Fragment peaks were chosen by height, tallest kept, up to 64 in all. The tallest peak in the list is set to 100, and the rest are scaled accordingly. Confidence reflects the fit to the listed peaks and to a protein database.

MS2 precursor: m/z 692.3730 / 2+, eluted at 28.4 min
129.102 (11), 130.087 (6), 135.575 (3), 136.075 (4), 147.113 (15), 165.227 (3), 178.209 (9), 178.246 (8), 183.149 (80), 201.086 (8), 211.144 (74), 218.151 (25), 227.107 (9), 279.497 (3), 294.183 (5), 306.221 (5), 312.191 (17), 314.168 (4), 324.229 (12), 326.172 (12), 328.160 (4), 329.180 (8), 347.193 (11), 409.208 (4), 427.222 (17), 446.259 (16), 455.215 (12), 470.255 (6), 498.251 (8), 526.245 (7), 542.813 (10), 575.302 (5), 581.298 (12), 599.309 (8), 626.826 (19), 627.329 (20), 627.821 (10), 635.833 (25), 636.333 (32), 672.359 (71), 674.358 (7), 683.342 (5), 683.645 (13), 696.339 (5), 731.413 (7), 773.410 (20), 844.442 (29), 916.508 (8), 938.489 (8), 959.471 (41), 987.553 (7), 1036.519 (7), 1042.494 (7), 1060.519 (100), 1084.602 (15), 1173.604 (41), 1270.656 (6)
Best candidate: LPLTDATPEVEAK
How sure: confident
Mods: none; Chemical formula: C61H102N14O22; Precursor mass error: +1.5 ppm; Explained intensity: 80%; Residues the ladder does not order: none
Assigned peaks:
* 129.102 = y1-H2O
* 130.087 = y1-NH3
* 147.113 = y1
* 183.149 = a2
* 201.086 = int(EA)
* 211.144 = b2
* 218.151 = y2
* 294.183 = int(PLT-H2O)
* 306.221 = b3-H2O
* 312.191 = int(PLT)
* 324.229 = b3
* 326.172 = int(PEV)
* 329.180 = y3-H2O
* 347.193 = y3
* 427.222 = int(PLTD)
* 446.259 = y4
* 455.215 = int(PEVE)
* 575.302 = y5
* 599.309 = int(PLTDAT)
* 626.826 = y12-H2O(2+)
* 627.329 = y12-H2O(2+) iso1
* 635.833 = y12(2+)
* 636.333 = y12(2+) iso1
* 672.359 = y6
* 773.410 = y7
* 844.442 = y8
* 938.489 = b9
* 959.471 = y9
* 1060.519 = y10
* 1173.604 = y11
* 1270.656 = y12

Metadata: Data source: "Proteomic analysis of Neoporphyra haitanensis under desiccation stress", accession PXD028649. The biological source of the sample is Pyropia haitanensis. Sample conditions: material: thalli; treatment: desiccation to 5% relative water content. The proteins underwent trypsin digestion. Fragmentation was carried out by HCD, with Orbitrap Fusion Lumos as the instrument.